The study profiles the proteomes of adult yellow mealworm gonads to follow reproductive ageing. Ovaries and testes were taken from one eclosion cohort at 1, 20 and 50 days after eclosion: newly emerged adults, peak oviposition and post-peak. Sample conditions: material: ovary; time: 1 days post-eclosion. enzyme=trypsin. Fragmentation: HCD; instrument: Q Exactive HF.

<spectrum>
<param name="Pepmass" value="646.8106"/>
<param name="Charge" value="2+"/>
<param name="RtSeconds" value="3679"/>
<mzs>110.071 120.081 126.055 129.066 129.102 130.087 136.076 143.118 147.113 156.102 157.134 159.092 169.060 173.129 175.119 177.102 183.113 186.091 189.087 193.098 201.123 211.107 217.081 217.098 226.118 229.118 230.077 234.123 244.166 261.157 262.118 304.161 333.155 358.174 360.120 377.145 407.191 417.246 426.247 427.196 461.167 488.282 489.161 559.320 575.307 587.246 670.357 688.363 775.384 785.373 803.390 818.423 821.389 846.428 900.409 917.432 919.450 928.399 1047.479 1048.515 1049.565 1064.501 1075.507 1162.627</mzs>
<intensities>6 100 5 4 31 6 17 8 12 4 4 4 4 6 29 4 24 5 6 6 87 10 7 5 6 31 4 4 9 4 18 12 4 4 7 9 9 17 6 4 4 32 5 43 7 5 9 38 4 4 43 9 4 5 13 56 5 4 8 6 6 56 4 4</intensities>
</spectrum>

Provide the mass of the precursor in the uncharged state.
Multiplying (m/z − 1.00728) by 2 gives a neutral mass of 1291.607 Da.

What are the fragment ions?
y1 +R	175.119
y2 +E	304.161
y3 +L	417.246
y4 +A	488.282
y5 +A	559.320
y6 +E	688.363
y7 +D	803.390
y8 +N	917.432
y9 +F	1064.501
b2 +EV	229.118
y6-H2O	670.357
y7-H2O	785.373
y8-NH3	900.409
y9-NH3	1047.479
b2-H2O	211.107
b3-H2O	358.174
b5-H2O	587.246
a2	201.123
int ND	230.077
int FN-CO	234.123
int FN	262.118
int FND	377.145
imm(F)	120.081

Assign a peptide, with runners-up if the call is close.
EVFNDEAALER
Estimated probability: 0.99
Runners-up: n/a